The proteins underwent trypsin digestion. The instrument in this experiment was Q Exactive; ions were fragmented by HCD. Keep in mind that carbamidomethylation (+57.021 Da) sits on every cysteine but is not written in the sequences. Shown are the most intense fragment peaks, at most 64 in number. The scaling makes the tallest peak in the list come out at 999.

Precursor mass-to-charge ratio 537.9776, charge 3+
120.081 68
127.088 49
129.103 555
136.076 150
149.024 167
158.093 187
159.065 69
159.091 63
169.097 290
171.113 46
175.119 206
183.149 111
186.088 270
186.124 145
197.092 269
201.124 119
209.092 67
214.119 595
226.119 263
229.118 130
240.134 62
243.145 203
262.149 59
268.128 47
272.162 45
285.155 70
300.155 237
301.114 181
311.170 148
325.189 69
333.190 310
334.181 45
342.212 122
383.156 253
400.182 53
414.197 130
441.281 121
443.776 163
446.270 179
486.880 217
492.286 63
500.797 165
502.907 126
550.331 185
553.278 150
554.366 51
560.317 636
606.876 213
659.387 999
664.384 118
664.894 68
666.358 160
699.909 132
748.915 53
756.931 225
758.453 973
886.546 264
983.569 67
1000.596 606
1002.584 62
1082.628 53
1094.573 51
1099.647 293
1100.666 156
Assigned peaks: 175.119 y1 +R | 262.149 y2 +S | 333.190 y3 +A | 446.270 y4 +L | 560.317 y5 +N | 659.387 y6 +V | 758.453 y7 +V | 886.546 y8 +K | 443.776 y8^2 | 1000.596 y9 +N | 500.797 y9^2 | 1099.647 y10 +V | 550.331 y10^2 | 606.876 y11^2 +I | 664.384 y12^2 +D | 699.909 y13^2 +A | 756.931 y14^2 +N | 214.119 b2 +VN | 285.155 b3 +A | 400.182 b4 +D | 158.093 y1-NH3 | 983.569 y9-NH3 | 492.286 y9-NH3^2 | 1082.628 y10-NH3 | 197.092 b2-NH3 | 268.128 b3-NH3 | 383.156 b4-NH3 | 186.124 a2 | 186.088 internal NA | 201.124 internal DI-CO | 229.118 internal DI | 243.145 internal NK | 272.162 internal LAS | 300.155 internal ADI | 301.114 internal NAD | 342.212 internal VNK | 414.197 internal NADI | 441.281 internal VNKV
Rank 1: VNADIVNKVVNLASR 0.99
Modified residues: none
Formula: C69H122N22O22
Precursor mass error: +0.4 ppm
Neutral mass: 1610.911 Da